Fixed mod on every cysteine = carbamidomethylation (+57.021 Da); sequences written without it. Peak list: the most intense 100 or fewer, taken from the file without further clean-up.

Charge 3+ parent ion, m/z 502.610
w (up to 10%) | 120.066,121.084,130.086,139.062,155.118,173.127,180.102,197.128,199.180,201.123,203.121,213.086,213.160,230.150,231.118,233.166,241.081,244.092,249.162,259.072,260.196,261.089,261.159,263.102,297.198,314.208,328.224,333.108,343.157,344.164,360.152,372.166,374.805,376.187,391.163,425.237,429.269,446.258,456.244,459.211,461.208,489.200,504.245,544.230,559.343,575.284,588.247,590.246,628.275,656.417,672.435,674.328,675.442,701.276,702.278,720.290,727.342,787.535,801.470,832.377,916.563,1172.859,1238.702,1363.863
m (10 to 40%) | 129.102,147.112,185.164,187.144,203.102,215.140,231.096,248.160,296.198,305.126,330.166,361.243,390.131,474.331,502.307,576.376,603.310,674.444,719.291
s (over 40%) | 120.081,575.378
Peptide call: TEVMEELVTLITK (confidence 99%)
Modifications: none; Formula: C66H116N14O23S; Cleavages seen: 11 of 12; From protein: Serine/threonine-protein phosphatase 6 regulatory subunit 3 (PSYICH_LOCUS2349, A0A9P0CJE1); Measured neutral mass: 1504.808 Da
Matched peaks:
147.112 → y1
248.160 → y2
361.243 → y3
474.331 → y4
575.378 → y5
674.444 → y6
787.535 → y7
916.563 → y8
231.096 → b2
330.166 → b3
461.208 → b4
590.246 → b5
719.291 → b6
832.377 → b7
129.102 → y1-H2O
130.086 → y1-NH3
230.150 → y2-H2O
213.086 → b2-H2O
701.276 → b6-H2O
203.102 → a2
173.127 → internal-VT-CO
185.164 → internal-LV-CO
187.144 → internal-TL-CO
197.128 → internal-TL-H2O
201.123 → internal-VT
203.121 → internal-VM-CO
213.160 → internal-LV
215.140 → internal-TL
231.118 → internal-VM
261.089 → internal-ME
296.198 → internal-LVT-H2O
314.208 → internal-LVT
328.224 → internal-TLI
390.131 → internal-MEE
429.269 → internal-TLIT
489.200 → internal-EVME
249.162 → y2 M+1
297.198 → internal-LVT-H2O M+1
576.376 → y5 M+1
675.442 → y6 M+1
702.278 → b6-H2O M+1
720.290 → b6 M+1

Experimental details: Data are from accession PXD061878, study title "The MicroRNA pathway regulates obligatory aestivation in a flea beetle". Sampled organism(s): Psylliodes chrysocephalus. Cleaved with trypsin. Spectra were recorded on Q Exactive using HCD fragmentation.